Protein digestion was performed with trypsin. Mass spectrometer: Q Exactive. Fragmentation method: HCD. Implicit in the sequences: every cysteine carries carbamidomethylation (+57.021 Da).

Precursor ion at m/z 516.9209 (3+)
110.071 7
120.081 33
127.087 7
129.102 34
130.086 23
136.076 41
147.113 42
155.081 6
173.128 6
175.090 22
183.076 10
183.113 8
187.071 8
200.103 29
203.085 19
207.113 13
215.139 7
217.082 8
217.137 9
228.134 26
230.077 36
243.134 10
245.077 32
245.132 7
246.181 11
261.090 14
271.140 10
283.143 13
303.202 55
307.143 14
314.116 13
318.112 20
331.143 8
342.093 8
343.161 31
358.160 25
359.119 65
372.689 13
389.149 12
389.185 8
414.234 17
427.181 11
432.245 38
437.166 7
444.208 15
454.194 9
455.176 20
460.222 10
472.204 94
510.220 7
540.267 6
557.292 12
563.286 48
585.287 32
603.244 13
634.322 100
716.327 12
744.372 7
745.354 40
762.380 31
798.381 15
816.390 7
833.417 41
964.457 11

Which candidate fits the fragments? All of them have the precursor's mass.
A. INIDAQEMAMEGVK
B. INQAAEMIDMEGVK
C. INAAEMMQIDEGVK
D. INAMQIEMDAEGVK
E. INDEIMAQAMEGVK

Option E: INDEIMAQAMEGVK. Matched fragment ions of the b and y series: 7 for A, 6 for B, 6 for C, 5 for D and 14 for E.

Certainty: 99%
Fragment matches: y1-H2O = 129.102, y1-NH3 = 130.086, y1 = 147.113, internal-MA-CO = 175.090, internal-EG = 187.071, internal-AQ = 200.103, internal-MA = 203.085, internal-EI-CO = 215.139, internal-DE-CO = 217.082, internal-IM-CO = 217.137, b2 = 228.134, internal-ND = 230.077, internal-EI = 243.134, internal-DE = 245.077, internal-IM = 245.132, y2 = 246.181, internal-ME = 261.090, internal-AQA = 271.140, y3 = 303.202, internal-MEG = 318.112, internal-MAQ = 331.143, b3 = 343.161, internal-DEI = 358.160, internal-NDE = 359.119, y7-H2O²⁺ = 372.689, internal-AMEG = 389.149, y4-H2O = 414.234, y4 = 432.245, a4 = 444.208, b4-H2O = 454.194, b4-NH3 = 455.176, b4 = 472.204, a5 = 557.292, y5 = 563.286, b5 = 585.287, y6 = 634.322, b6 = 716.327, y7-H2O = 744.372, y7-NH3 = 745.354, y7 = 762.380, y8-NH3 = 816.390, y8 = 833.417, y9 = 964.457